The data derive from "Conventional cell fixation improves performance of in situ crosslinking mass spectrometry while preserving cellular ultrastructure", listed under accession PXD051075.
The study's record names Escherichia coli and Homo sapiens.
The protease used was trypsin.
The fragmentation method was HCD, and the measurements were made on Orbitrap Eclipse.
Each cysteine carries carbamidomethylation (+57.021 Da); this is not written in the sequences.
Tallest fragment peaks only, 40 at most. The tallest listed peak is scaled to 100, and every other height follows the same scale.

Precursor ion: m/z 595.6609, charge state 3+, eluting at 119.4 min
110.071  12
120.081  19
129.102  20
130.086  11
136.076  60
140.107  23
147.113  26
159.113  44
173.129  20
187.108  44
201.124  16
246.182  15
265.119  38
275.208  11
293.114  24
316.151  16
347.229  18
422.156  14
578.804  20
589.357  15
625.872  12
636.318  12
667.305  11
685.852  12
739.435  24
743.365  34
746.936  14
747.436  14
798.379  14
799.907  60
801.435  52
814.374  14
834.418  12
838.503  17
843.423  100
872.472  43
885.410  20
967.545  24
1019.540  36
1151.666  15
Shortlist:
1. YEEIVK(prop)EVSTYIKK (0.90)
Chemical formula: C83H133N17O26
Calculated mass: 1783.9608 Da
Precursor error: +0.1 ppm
Explained intensity: 34%
Bond coverage: 9 of 13
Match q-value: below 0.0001
Precursor neutral mass: 1783.961 Da
Stretches of unproven order: Y1-E2, S9-I12
Matched peaks:
110.071  12 ?
120.081  19 ?
129.102  20 y1-H2O
130.086  11 y1-NH3
136.076  60 imm(Y)
140.107  23 ?
147.113  26 y1
159.113  44 ?
173.129  20 ?
187.108  44 ?
201.124  16 ?
246.182  15 ?
265.119  38 a2
275.208  11 y2
293.114  24 b2
316.151  16 int EVS
347.229  18 ?
422.156  14 b3
578.804  20 ?
589.357  15 ?
625.872  12 y10^2
636.318  12 ?
667.305  11 ?
685.852  12 ?
739.435  24 y6
743.365  34 ?
746.936  14 y12^2
747.436  14 y12^2 13C
798.379  14 ?
799.907  60 ?
801.435  52 ?
814.374  14 ?
834.418  12 ?
838.503  17 y7
843.423  100 ?
872.472  43 ?
885.410  20 ?
967.545  24 y8
1019.540  36 ?
1151.666  15 y9